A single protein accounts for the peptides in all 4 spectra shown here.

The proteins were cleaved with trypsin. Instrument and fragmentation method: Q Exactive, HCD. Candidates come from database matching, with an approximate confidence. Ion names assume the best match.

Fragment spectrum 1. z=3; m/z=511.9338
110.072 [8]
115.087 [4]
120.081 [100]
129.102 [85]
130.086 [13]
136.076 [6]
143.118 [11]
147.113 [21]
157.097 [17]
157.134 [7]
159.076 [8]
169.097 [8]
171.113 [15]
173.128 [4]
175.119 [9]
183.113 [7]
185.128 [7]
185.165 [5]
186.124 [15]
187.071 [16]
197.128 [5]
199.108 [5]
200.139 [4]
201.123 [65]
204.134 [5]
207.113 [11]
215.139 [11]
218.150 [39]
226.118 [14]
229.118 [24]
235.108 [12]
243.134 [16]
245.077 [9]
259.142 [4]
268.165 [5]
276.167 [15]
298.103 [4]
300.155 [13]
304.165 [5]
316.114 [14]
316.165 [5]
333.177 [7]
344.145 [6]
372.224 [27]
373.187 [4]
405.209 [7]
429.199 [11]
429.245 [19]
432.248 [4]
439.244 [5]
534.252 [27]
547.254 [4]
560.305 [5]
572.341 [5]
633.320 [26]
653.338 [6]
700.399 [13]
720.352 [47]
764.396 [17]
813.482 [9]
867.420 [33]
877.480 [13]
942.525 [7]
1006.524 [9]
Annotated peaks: 129.10 y1-H2O | 130.09 y1-NH3 | 147.11 y1 | 200.14 y2-H2O | 201.12 a2 | 218.15 y2 | 229.12 b2 | 298.10 int EDA-H2O | 300.16 int DAL | 316.11 int EDA | 333.18 y3 | 344.15 b3 | 429.20 int EDAL | 432.25 y4 | 439.24 y8++ | 560.31 y10++ | 653.34 y12++ | 700.40 y7-CH4SO | 764.40 y7 | 813.48 y8-CH4SO | 877.48 y8 | 942.53 y9-CH4SO | 1006.52 y9
First choice: VEDALEIGM[Oxidation]KVDAK
Estimated confidence: almost certain, 99%

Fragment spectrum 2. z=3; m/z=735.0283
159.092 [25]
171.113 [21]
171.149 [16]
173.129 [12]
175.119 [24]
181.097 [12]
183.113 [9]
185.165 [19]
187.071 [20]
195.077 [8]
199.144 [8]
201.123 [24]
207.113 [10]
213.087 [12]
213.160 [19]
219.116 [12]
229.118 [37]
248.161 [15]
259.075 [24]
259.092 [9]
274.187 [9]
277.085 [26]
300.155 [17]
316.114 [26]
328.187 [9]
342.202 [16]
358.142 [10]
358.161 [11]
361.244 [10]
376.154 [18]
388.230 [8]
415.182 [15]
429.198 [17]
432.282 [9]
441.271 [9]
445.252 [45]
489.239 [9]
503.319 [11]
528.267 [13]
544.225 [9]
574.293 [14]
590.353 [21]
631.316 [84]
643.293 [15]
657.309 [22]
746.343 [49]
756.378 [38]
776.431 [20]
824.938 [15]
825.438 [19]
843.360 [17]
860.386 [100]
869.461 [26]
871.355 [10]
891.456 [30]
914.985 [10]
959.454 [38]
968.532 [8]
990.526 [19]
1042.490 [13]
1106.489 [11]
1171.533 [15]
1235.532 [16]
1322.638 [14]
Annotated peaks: 171.11 b2 | 175.12 y1 | 185.17 int VL-CO | 187.07 int GE | 201.12 int EV-CO | 213.16 int VL | 229.12 int EV | 259.08 int EM[Oxidation]-H2O | 259.09 int EE | 274.19 y2 | 277.09 int EM[Oxidation] | 300.16 b3 | 316.11 int GEE | 328.19 int VEV | 342.20 int EVL | 358.14 int VEM[Oxidation]-H2O | 358.16 int EEV | 376.15 int VEM[Oxidation] | 388.23 y3 | 415.18 int GEEV | 429.20 b4 | 441.27 int VEVL | 445.25 y4 | 489.24 int LVEM[Oxidation] | 528.27 b5 | 574.29 y5 | 631.32 y6 | 657.31 b6 | 746.34 y7 | 756.38 b7 | 843.36 y8-NH3 | 860.39 y8 | 869.46 b8 | 959.45 y9 | 968.53 b9 | 1042.49 y10-CH4SO | 1106.49 y10 | 1171.53 y11-CH4SO | 1235.53 y11
First choice: IGEEVEVLVEM[Oxidation]VNDGEGNVR
Estimated confidence: almost certain, 99%
Apparently also in the isolation window: VVKPFTDANPHITVEPTVVDWSAALTK (4+, m/z 734.65): 199.14 b2 | 248.16 y2 | 361.24 y3 | 432.28 y4 | 503.32 y5 | 590.35 y6 | 776.43 y7 | 891.46 y8 | 990.53 y9

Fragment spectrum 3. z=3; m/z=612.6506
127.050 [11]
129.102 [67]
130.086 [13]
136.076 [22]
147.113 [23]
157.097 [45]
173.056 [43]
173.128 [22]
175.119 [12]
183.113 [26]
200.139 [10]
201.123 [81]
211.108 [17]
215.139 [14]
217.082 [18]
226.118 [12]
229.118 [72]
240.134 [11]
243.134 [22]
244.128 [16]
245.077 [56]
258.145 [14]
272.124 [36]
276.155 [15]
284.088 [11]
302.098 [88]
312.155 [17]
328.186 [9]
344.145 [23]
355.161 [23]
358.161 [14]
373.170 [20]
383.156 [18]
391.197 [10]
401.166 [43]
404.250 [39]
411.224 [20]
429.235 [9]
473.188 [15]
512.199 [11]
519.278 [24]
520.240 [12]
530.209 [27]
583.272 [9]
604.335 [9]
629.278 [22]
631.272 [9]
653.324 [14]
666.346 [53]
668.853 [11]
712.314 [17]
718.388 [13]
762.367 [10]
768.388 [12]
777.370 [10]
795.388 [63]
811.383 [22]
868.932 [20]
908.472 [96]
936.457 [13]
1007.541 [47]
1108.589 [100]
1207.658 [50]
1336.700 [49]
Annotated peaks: 129.10 a2 | 130.09 y1-NH3 | 147.11 y1 | 157.10 b2 | 173.06 int GD | 173.13 int VT-CO | 183.11 int VT-H2O | 201.12 int VT | 211.11 int EV-H2O | 215.14 int LE-CO | 217.08 int DE-CO | 229.12 int EV | 243.13 int LE | 244.13 a3 | 245.08 int DE | 258.15 y2-H2O | 272.12 b3 | 276.16 y2 | 284.09 int GDE-H2O | 302.10 int GDE | 328.19 int VEV | 344.15 int DEV | 358.16 int EVE | 373.17 a4 | 383.16 b4-H2O | 391.20 int FDK | 401.17 b4 | 404.25 y3 | 429.24 int VEVT | 473.19 int DEVE | 519.28 y4 | 520.24 int EFDK | 604.34 y10++ | 629.28 b6 | 666.35 y5 | 668.85 y11++ | 718.39 y12++ | 795.39 y6 | 811.38 b8-H2O | 868.93 y15++ | 908.47 y7 | 1007.54 y8 | 1108.59 y9 | 1207.66 y10 | 1336.70 y11
First choice: VGDEVEVTVLEFDKEK
Estimated confidence: almost certain, 99%

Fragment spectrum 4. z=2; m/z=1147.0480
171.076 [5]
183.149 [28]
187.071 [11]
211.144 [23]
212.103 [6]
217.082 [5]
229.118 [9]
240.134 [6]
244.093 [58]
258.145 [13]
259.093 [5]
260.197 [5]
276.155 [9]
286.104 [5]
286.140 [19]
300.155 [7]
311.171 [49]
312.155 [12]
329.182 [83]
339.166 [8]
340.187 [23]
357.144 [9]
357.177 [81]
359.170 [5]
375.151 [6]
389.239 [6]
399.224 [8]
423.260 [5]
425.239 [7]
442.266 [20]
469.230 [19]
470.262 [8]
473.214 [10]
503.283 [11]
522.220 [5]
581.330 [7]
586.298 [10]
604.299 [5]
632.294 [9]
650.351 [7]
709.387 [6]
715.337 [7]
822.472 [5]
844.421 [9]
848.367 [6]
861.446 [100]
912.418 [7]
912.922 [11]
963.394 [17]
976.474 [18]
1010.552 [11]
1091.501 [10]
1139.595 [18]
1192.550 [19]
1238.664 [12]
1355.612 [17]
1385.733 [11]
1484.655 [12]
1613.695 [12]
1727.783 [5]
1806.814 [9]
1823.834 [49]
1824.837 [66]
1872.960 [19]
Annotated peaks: 183.15 int IP-CO | 187.07 b2 | 211.14 int IP | 212.10 int PN | 217.08 int TD | 244.09 b3 | 258.15 y2-H2O | 259.09 int EE | 276.16 y2 | 286.14 int DGI | 329.18 a4 | 339.17 b4-H2O | 340.19 int PLE | 357.18 b4 | 359.17 int PNF | 389.24 y3 | 399.22 int DGII | 442.27 a5 | 469.23 int PLEE | 470.26 b5 | 473.21 int PNFN | 503.28 y4 | 586.30 int PNFNI | 632.29 int PLEEY | 650.35 y5 | 715.34 int PNFNIE | 844.42 y7-NH3 | 861.45 y7 | 912.42 y15++ | 912.92 y15++ isotope | 976.47 y8 | 1091.50 y9 | 1192.55 y10 | 1355.61 y11 | 1484.66 y12 | 1613.70 y13 | 1806.81 y15-NH3 | 1823.83 y15 | 1824.84 y15 isotope
First choice: ADGIIPLEEYTDDPNFNIEK
Estimated confidence: almost certain, 99%

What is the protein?
4-hydroxy-3-methylbut-2-enyl diphosphate reductase (ispH, A3DDC0, Acetivibrio thermocellus).

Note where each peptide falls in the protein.
ADGIIPLEEYTDDPNFNIEK (333-352), IGEEVEVLVEMVNDGEGNVR (356-375), VGDEVEVTVLEFDKEK (529-544), VEDALEIGMKVDAK (609-622).

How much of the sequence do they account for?
They account for 70 of the protein's 694 residues (10%).